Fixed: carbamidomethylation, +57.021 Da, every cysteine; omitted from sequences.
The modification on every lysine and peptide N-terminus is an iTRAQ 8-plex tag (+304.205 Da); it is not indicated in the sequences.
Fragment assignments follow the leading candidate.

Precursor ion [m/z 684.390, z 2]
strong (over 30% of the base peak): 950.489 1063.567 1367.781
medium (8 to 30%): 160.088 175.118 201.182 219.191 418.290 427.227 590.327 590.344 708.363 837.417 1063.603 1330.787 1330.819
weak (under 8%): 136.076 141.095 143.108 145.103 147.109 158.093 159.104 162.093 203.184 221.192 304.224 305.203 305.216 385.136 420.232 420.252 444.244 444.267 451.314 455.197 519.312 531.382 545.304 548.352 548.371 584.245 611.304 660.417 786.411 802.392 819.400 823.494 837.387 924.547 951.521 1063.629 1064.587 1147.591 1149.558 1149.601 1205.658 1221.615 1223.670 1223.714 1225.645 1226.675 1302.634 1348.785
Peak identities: 175.12 y1 +R | 545.30 y5 | 708.36 y6 +Y | 837.42 y7 +E | 950.49 y8 +L | 418.29 b1 +L | 531.38 b2 +L | 660.42 b3 +E | 823.49 b4 +Y | 924.55 b5 +T | 158.09 y1-17 | 427.23 y4-17 | 819.40 y7-18 | 1367.78 p | 136.08 Y immonium
Best match: LLEYTPTAR (0.99)
Theoretical neutral mass: 1366.7763 Da | Bond coverage: 6 of 8 | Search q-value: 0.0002 | Protein: Glycogen synthase kinase-3 beta (Gsk3b, Q9WV60) | Position in protein: 320-328 | Observed mass: 1366.765 Da | Residues whose order the peaks leave open: P6-A8

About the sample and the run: Origin (species): Mus musculus. Conditions of this sample: material: cultured fibroblast cells; time: 24 h treatment; medium: DMEM with 10% fetal bovine serum; mixed in run: normal NIH-3T3 and Ras-transformed NIH-3T3 cells treated with vehicle (DMSO), geldanamycin, PU-H71 or pochoxime A. The protein sample was treated with trypsin for digestion. Run on TripleTOF 5600.